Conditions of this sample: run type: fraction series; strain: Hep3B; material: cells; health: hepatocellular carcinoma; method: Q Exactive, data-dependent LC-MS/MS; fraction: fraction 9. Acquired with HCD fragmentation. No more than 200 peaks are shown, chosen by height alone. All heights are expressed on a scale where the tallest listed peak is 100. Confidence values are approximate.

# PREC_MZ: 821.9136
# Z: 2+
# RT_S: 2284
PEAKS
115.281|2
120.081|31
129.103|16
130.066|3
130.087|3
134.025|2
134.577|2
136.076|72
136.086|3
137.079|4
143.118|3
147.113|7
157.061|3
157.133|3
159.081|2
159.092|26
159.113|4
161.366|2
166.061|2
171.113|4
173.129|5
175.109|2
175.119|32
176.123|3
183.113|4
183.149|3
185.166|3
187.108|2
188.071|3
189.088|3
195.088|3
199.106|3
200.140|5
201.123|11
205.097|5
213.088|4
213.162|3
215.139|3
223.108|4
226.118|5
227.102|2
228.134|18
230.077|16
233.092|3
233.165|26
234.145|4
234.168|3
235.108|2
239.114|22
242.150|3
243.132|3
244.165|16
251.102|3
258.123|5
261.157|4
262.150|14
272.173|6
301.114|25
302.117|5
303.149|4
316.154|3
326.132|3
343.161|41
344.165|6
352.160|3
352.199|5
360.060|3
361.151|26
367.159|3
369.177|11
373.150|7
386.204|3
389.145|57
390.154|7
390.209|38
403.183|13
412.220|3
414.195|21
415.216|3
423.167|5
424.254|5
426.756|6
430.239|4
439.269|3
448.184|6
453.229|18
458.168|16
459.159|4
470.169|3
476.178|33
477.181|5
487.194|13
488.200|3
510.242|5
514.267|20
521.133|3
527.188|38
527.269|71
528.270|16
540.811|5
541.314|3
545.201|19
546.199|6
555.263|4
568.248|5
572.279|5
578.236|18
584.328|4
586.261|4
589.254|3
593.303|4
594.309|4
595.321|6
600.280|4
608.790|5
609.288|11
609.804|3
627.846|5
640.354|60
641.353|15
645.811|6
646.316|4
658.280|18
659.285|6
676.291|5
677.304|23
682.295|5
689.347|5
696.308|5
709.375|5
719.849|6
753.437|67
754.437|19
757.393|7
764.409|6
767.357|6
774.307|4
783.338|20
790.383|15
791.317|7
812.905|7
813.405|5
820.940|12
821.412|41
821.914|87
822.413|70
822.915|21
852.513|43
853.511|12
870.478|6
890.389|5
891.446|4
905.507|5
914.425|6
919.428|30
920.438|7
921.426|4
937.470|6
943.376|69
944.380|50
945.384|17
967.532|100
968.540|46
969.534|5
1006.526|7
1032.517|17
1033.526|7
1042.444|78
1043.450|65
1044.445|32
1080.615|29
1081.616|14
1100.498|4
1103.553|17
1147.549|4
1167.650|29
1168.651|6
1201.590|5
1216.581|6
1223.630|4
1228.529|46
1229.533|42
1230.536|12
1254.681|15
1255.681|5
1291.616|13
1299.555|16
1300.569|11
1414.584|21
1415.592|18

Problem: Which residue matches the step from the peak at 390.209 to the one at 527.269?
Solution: Spacing 137.060 -> histidine (H), residue mass 137.059.

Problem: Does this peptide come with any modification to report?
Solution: Yes, this peptide carries cyclisation to pyroglutamate on the N-terminus.

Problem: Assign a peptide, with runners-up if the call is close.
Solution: [Gln->pyro-Glu]-QNYSSIDVLLHQSR
Match confidence: 99%

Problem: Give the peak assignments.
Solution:
136.076 → immonium Y
137.079 → immonium Y isotope
173.129 → int SI-CO
175.119 → y1
176.123 → y1 isotope
183.113 → int SI-H2O
185.166 → int VL-CO
201.123 → int SI
213.162 → int VL
223.108 → int YS-CO
233.092 → int YS-H2O
251.102 → int YS
262.150 → y2
361.151 → a3
389.145 → b3
390.209 → y3
403.183 → int SSID
415.216 → int SIDV
426.756 → y7++
448.184 → a4
458.168 → b4-H2O
476.178 → b4
477.181 → b4 isotope
510.242 → y4-NH3
527.269 → y4
528.270 → y4 isotope
540.811 → y9++
541.314 → y9++ isotope
545.201 → b5-H2O
546.199 → b5-H2O isotope
584.328 → y10++
627.846 → y11++
640.354 → y5
641.353 → y5 isotope
658.280 → b6-H2O
659.285 → b6-H2O isotope
676.291 → b6
709.375 → y12++
753.437 → y6
754.437 → y6 isotope
757.393 → y13-H2O++
791.317 → b7
812.905 → parent-H2O++
813.405 → parent-H2O++ isotope
821.914 → parent++
822.413 → parent++ isotope
822.915 → parent++ 2nd isotope
852.513 → y7
853.511 → y7 isotope
890.389 → b8
967.532 → y8
968.540 → y8 isotope
1080.615 → y9
1081.616 → y9 isotope
1167.650 → y10
1168.651 → y10 isotope
1254.681 → y11
1255.681 → y11 isotope
Likely co-fragmented peptide: INDAWVC[Carbamidomethyl]TNDMFR/2 at m/z 821.36, with b2 228.134, b3 343.161, b4 414.195, y3 453.229, b5 600.280, y5 682.295, y7 943.376, y8 1042.444, y9 1228.529, y10 1299.555, y11 1414.584